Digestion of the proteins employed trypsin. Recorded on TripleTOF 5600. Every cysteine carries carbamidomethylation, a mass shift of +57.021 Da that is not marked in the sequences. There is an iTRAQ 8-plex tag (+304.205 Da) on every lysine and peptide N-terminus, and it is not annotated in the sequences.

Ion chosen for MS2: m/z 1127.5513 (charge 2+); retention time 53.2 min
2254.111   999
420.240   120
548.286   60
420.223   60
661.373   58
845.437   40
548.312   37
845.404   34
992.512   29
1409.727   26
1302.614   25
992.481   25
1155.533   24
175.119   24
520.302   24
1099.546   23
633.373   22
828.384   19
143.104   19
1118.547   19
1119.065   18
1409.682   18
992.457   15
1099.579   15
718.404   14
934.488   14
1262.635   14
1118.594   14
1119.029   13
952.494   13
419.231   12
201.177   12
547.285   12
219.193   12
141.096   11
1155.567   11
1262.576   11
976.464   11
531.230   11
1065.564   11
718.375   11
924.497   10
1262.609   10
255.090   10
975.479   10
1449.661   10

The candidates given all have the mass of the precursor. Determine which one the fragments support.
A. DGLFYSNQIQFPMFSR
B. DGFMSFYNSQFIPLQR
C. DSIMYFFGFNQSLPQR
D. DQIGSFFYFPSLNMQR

D. Matched b and y ions stand at 2 for A, 2 for B, 2 for C and 12 for D.

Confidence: firm, 99%
Fragment annotation: 175.119 (y1), 845.437 (y7), 992.512 (y8), 1155.567 (y9), 1302.614 (y10), 420.240 (b1), 661.373 (b3), 718.404 (b4), 952.494 (b6), 1099.579 (b7), 1262.635 (b8), 1409.727 (b9), 531.230 (y4-NH3), 975.479 (y8-NH3), 845.404 (y14-NH3++), 934.488 (b6-H2O), 520.302 (a2), 1118.547 (p-H2O++), 1119.065 (p-NH3++)